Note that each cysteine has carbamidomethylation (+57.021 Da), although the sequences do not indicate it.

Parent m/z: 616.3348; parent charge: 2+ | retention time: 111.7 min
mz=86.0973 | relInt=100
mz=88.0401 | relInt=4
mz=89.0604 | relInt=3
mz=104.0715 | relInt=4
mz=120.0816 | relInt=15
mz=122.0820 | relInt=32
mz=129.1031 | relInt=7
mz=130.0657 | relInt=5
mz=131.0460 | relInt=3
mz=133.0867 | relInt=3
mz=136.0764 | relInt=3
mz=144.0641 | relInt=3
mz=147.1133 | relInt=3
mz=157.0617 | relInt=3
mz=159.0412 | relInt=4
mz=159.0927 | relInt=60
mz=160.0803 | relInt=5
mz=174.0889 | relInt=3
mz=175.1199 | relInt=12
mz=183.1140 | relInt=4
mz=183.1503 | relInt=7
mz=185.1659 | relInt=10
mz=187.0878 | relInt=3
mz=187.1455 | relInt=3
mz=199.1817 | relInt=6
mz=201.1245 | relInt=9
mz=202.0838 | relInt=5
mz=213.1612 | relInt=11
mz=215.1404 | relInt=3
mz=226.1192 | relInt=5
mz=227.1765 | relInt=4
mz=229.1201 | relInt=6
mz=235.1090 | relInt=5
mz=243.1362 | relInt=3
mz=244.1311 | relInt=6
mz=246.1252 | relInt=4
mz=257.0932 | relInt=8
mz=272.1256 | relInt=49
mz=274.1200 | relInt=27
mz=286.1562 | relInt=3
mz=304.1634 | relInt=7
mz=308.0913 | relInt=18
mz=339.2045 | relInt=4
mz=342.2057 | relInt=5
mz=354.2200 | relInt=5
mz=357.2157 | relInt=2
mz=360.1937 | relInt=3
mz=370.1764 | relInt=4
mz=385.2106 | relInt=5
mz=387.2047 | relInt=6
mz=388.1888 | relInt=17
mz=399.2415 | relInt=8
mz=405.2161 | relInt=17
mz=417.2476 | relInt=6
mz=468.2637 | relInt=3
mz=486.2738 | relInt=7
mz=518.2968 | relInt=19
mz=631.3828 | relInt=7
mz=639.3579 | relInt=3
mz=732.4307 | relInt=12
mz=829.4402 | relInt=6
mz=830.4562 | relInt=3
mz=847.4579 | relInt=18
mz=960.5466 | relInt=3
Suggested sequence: [+43.0058]-DLLDTLTIER (prob. 85%)
Monoisotopic mass: 1230.6456 Da | Error: +7.7 ppm | Share of listed intensity explained: 49% | Cleavages seen: 9 of 9 | Organism: Ixodes scapularis | Residues whose order the peaks leave open: none
Assigned peaks: Imm-L/I 86.0973 | Imm-D 88.0401 | a1+ 131.0460 | b1+ 159.0412 | y1+ 175.1199 | internal TL-CO 187.1455 | internal LL-CO 199.1817 | internal LD-CO 201.1245 | internal TL 215.1404 | internal LL 227.1765 | internal LD 229.1201 | internal IE 243.1362 | a2+ 244.1311 | b2+ 272.1256 | y2-H2O+ 286.1562 | y2+ 304.1634 | internal LLD 342.2057 | a3+ 357.2157 | b3+ 385.2106 | y3-H2O+ 399.2415 | y3+ 417.2476 | y4+ 518.2968 | y5+ 631.3828 | y6+ 732.4307 | y7-H2O+ 829.4402 | y7+ 847.4579 | y8+ 960.5466

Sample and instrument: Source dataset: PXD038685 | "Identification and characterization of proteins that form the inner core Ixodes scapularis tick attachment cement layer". The study covers Ixodes scapularis and Oryctolagus cuniculus. Sample conditions: extract: urea protein extract, trypsin digest. The sample was digested using trypsin. Run on Q Exactive HF.